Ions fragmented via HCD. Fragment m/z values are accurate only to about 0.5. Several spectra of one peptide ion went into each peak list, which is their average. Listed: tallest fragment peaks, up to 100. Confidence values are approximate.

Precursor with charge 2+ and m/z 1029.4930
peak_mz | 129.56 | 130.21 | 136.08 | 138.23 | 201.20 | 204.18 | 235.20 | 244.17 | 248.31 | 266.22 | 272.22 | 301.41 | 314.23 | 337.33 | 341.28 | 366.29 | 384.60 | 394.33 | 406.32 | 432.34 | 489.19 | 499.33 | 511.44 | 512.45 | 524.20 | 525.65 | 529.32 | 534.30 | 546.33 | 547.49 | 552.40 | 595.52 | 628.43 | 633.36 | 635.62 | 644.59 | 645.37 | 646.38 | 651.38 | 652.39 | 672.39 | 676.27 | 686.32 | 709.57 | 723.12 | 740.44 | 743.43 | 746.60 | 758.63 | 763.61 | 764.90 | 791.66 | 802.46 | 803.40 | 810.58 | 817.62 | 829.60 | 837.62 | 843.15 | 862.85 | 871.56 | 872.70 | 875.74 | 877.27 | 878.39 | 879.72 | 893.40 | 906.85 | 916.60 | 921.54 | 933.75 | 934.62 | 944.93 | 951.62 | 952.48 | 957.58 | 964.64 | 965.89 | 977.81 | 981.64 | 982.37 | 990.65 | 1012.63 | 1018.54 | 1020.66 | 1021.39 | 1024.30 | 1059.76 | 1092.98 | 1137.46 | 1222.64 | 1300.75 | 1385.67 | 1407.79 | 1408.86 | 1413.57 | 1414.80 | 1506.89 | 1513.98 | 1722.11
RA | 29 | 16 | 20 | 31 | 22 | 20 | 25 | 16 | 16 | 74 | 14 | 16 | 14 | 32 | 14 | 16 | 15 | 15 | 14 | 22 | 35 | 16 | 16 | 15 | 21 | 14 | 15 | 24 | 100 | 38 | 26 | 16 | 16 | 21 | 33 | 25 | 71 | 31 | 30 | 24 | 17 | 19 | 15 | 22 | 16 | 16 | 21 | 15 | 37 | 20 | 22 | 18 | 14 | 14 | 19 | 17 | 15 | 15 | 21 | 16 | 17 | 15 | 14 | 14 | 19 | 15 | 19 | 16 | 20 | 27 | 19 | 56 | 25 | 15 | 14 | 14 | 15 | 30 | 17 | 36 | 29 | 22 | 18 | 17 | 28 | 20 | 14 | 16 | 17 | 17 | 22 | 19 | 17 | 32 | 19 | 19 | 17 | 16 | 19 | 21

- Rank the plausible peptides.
  AGHAGGTVGENWYIVGGGNNK
Reliability: 99%

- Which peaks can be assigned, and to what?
  y4 (432.34), y5 (489.19), y6 (546.33), y7 (645.37), y8 (758.63), y9 (921.54), y13 (1407.79), y14 (1506.89), y17 (1722.11), b3 (266.22), b4 (337.33), b5 (394.33), b7 (552.40), b8 (651.38), b10 (837.62), b11 (951.62), b12 (1137.46), b13 (1300.75), b14 (1413.57), y1-NH3 (130.21), y2-NH3 (244.17), y6-NH3 (529.32), y7-NH3 (628.43), y8-H2O (740.44), b3-H2O (248.31), b7-H2O (534.30), b8-H2O (633.36), a5 (366.29), precursor-H2O(2+) (1020.66), immonium Y (136.08), y6 isotope (547.49), y7 isotope (646.38), y13 isotope (1408.86)